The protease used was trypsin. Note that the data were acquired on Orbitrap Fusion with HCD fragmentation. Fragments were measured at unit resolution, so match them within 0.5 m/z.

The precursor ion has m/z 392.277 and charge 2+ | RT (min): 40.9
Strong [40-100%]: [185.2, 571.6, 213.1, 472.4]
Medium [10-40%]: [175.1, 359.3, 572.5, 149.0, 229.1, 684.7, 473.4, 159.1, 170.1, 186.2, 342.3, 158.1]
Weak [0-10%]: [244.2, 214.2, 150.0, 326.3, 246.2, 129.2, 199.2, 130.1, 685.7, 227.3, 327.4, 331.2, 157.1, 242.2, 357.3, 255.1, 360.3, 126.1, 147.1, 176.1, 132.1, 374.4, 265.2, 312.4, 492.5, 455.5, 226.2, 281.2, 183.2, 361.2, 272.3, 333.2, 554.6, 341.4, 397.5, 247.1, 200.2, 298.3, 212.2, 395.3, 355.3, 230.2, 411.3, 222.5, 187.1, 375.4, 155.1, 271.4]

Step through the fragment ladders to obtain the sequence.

Given a precursor m/z of 392.277 and a charge of 2+, the neutral mass equals 782.539 Da.

y series, read from the C-terminus, starting from water plus a proton (19.018):
y1 175.1: +156.1 = R
y2 246.2: +71.1 = A
y3 359.3: +113.1 = L/I
y4 472.4: +113.1 = L/I
y5 571.6: +99.2 = V
y6 684.7: +113.1 = L/I
The last y ion falls 98.8 short of MH+, which corresponds to V

b-ion ladder, read starting at the N-terminus, from a single proton (1.007):
b2 213.1: +212.1 = a gap (could be D + P, or L/I + V, in either order)
b3 312.4: +99.3 = V

The peptide comes out as VLVILAR, calculated mass 782.538 Da. Note that the steps do not separate L from I.

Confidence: 98%
Peak annotations:
ion	m/z
y(1)	175.1
y(2)	246.2
y(3)	359.3
y(4)	472.4
y(5)	571.6
y(6)	684.7
b(2)	213.1
b(3)	312.4
y(1)-H2O	157.1
y(1)-NH3	158.1
y(2)-NH3	229.1
y(3)-NH3	342.3
a(2)	185.2
y(3) iso1	360.3
y(4) iso1	473.4
y(5) iso1	572.5
y(6) iso1	685.7